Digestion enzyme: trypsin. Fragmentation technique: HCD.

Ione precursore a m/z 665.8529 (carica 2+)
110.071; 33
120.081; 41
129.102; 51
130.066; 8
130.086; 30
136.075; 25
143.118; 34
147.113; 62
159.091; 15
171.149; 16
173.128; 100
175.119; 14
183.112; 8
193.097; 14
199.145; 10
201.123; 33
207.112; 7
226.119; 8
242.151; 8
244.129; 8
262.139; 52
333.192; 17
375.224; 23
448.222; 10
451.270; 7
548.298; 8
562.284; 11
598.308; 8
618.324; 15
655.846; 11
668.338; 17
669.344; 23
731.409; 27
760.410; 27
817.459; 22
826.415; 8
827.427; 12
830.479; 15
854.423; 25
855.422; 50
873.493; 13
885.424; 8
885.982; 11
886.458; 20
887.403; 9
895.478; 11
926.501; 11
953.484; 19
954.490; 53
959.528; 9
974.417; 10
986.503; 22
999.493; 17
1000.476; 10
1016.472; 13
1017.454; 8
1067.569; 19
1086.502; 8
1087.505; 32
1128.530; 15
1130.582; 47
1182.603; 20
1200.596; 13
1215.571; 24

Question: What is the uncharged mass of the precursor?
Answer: Mass (neutral) 1329.691 Da, computed as (m/z − 1.00728) × 2.

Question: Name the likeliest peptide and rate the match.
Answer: TVGNEVIAVDWK (very strong)

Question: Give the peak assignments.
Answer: 147.113 [y1], 333.192 [y2], 448.222 [y3], 618.324 [y5], 731.409 [y6], 830.479 [y7], 959.528 [y8], 1130.582 [y10], 201.123 [b2], 129.102 [y1-H2O], 130.086 [y1-NH3], 183.112 [b2-H2O], 173.128 [a2], 159.091 [imm. W]

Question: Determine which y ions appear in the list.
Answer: y1, y2, y3, y5, y6, y7, y8 and y10.

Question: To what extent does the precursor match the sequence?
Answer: Taking 665.8537 as the calculated m/z, the error equals -1.2 ppm.

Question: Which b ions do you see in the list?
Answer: b2.

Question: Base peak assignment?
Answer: m/z 173.128 is due to a2, that is, the first 2 residues (TV), charge 1+, minus CO.